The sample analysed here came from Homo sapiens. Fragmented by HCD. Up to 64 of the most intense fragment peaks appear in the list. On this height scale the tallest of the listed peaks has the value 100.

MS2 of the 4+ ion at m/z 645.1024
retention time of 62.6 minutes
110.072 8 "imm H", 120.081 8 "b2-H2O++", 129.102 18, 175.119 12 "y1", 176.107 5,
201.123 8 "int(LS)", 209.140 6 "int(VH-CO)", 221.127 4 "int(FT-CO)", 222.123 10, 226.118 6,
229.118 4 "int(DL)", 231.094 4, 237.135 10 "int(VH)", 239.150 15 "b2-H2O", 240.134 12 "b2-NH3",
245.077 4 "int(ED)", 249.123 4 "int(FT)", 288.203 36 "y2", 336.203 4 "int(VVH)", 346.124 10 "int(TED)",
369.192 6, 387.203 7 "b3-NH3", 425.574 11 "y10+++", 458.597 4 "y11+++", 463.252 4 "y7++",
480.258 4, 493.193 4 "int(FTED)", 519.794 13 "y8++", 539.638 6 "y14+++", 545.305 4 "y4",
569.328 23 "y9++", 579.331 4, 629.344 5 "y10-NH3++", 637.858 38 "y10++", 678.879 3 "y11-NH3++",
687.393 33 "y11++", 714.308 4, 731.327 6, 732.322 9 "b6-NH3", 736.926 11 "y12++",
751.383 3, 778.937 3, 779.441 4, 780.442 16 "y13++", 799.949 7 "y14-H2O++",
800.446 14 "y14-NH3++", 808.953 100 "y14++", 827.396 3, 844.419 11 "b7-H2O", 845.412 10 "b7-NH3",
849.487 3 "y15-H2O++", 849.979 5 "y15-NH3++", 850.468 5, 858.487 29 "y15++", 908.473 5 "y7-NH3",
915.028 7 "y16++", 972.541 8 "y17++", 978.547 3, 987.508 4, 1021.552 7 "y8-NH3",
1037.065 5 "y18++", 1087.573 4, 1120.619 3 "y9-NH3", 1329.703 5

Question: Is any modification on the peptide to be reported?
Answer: No.

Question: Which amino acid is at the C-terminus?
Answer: R, that is, arginine.

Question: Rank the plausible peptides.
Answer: {"QKFTEDLVGSVVHVLSHRQELR": "99%"}

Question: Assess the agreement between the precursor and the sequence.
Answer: The mass error is -0.7 ppm, as the calculated m/z is 645.1029.

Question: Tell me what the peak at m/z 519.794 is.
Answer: The annotation at m/z 519.794 is y8++, which stands for the last 8 residues (LSHRQELR), charge 2+.

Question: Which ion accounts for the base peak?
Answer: The peak at m/z 808.953 is the ion y14++, which here means the last 14 residues (GSVVHVLSHRQELR), charge 2+.

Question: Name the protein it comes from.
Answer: MTOR-associated protein MEAK7 (MEAK7, Q6P9B6), residues 127 to 148.